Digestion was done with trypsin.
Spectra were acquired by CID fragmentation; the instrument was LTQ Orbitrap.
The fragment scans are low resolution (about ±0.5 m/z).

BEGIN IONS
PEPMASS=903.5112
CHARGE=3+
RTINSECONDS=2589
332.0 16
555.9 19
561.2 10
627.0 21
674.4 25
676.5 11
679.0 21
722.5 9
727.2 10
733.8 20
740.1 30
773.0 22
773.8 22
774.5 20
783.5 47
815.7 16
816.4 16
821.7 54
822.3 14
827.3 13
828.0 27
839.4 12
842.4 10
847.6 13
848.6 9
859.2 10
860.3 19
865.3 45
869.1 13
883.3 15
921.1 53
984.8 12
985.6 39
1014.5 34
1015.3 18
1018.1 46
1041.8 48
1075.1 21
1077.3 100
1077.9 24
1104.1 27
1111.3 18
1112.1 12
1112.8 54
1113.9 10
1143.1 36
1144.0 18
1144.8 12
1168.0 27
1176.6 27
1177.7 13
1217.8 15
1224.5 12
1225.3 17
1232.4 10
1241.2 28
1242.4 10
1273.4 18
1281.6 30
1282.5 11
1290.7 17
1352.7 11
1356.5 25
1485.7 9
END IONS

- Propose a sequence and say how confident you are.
  DIQQAALKNEIQNVELQVITKGQK
Confidence: 0.99

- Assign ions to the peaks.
  332.0 y3; 561.2 y5; 627.0 b6; 674.4 y6; 679.0 y12^2; 733.8 b13^2 or y13-18^2; 740.1 b7; 783.5 b14^2; 865.3 y23^3; 883.3 y8-18; 921.1 y16^2; 985.6 y17^2; 1014.5 y9; 1015.3 y9 M+1; 1018.1 b18^2; 1041.8 y18^2; 1077.3 y19^2; 1111.3 b10; 1112.1 b10 M+1; 1112.8 y20^2; 1176.6 y21^2; 1217.8 b22^2; 1224.5 b11 or y11-18; 1281.6 b23^2; 1352.7 b12; 1356.5 y12

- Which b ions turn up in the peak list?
  b6, b7, b10, b12, b14, b18, b22 and b23.

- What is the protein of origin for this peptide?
  Large ribosomal subunit protein bL25 (rplY, A0A2T5IE17), residues 75 to 98.

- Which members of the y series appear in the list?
  y3, y5, y6, y9, y12, y16, y17, y18, y19, y20, y21 and y23.